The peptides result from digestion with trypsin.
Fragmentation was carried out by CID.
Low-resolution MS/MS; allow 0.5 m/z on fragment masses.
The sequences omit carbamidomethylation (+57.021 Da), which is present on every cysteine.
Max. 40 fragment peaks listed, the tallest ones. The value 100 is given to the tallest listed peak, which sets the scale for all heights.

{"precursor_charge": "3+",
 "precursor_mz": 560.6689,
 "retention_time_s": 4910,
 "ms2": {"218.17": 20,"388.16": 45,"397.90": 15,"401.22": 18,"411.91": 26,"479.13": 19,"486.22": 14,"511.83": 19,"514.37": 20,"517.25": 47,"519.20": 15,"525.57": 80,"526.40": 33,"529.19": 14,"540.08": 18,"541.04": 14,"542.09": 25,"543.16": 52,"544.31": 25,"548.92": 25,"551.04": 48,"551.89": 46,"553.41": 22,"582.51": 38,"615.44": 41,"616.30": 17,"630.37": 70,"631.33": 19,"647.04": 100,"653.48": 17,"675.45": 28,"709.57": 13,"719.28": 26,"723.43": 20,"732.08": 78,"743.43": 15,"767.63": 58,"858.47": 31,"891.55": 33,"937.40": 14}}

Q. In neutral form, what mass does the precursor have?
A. Evaluating 3 × (m/z − 1.00728) gives 1678.985 Da.

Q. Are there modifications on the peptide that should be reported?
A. No reportable modification.

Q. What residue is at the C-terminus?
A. The residue is lysine (K).

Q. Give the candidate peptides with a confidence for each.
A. KDPIVLGVDILEGIAK - high, 99%

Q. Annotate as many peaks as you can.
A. 218.17: y2, 388.16: y4, 411.91: b8 2+, 479.13: y9 2+, 517.25: y5, 525.57: b10 2+, 553.41: b5, 582.51: b11 2+, 630.37: y6, 631.33: y6 13C, 647.04: b12 2+, 675.45: b13 2+, 719.28: y14 2+, 723.43: b7, 732.08: b14 2+, 743.43: y7, 767.63: b15 2+, 858.47: y8, 937.40: b9

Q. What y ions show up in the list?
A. y2, y4, y5, y6, y7, y8, y9 and y14.

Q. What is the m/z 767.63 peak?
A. The m/z 767.63 peak is b15 2+, meaning the first 15 residues (KDPIVLGVDILEGIA), charge 2+.

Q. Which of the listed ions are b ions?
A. b5, b7, b8, b9, b10, b11, b12, b13, b14 and b15.

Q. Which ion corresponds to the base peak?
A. m/z 647.04 is assigned as b12 2+, that is, the first 12 residues (KDPIVLGVDILE), charge 2+.